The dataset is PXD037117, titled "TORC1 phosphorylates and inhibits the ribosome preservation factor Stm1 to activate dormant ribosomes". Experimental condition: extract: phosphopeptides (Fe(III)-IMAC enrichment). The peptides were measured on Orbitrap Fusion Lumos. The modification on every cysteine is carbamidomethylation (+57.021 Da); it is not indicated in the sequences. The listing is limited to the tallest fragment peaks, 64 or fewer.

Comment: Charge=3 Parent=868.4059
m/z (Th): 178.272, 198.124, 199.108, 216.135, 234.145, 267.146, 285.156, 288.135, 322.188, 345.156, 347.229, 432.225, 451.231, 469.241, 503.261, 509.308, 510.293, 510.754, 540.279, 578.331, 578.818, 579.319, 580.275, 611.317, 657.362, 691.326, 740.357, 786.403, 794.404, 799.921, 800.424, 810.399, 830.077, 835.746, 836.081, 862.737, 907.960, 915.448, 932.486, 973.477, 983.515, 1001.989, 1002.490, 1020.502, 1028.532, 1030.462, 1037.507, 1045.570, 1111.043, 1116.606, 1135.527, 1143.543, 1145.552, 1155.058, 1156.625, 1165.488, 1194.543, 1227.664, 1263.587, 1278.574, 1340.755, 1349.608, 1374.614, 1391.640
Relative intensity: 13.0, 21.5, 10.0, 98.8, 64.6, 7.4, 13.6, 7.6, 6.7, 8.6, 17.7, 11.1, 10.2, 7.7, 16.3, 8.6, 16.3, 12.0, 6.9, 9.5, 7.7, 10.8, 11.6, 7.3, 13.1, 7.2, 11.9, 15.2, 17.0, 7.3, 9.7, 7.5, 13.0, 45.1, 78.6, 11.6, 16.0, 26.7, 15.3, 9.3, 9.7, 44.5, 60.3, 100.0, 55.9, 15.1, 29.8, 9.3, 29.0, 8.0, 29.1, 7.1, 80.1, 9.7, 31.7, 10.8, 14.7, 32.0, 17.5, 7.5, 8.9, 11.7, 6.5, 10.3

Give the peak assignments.
234.15 is y2 +SK, 347.23 is y3 +I, 510.29 is y4 +Y, 657.36 is y5 +F, 786.40 is y6 +E, 915.45 is y7 +E, 1028.53 is y8 +L, 1156.63 is y9 +K, 578.82 is y9^2+, 1227.66 is y10 +A, 1340.76 is y11 +L, 799.92 is y13^2+ +EE, 907.96 is y15^2+ +TD, 973.48 is y16^2+ +M, 1001.99 is y17^2+ +G, 1037.51 is y18^2+ +A, 1111.04 is y19^2+ +F, 1194.54 is y20^2+ +S[Phospho], 216.14 is b2 +SK, 1145.55 is y20-98^2+, 198.12 is b2-18, 199.11 is b2-17, 285.16 is b3-98, 432.23 is b4-98, 503.26 is b5-98, 691.33 is b7-98, 1165.49 is b11-98, 1278.57 is b12-98, 1349.61 is b13-98, 835.75 is precursor-98^3+, 862.74 is precursor-17^3+, 579.32 is y9^2+ 13C, 800.42 is y13^2+ 13C, 836.08 is precursor-98^3+ 13C, 1002.49 is y17^2+ 13C

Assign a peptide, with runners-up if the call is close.
  SKS[Phospho]FAGMTDEELAKLEEFYISK | 95%

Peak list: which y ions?
y2, y3, y4, y5, y6, y7, y8, y9, y10, y11, y13, y15, y16, y17, y18, y19 and y20.

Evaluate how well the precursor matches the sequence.
Calc. m/z 868.4044, error +1.7 ppm.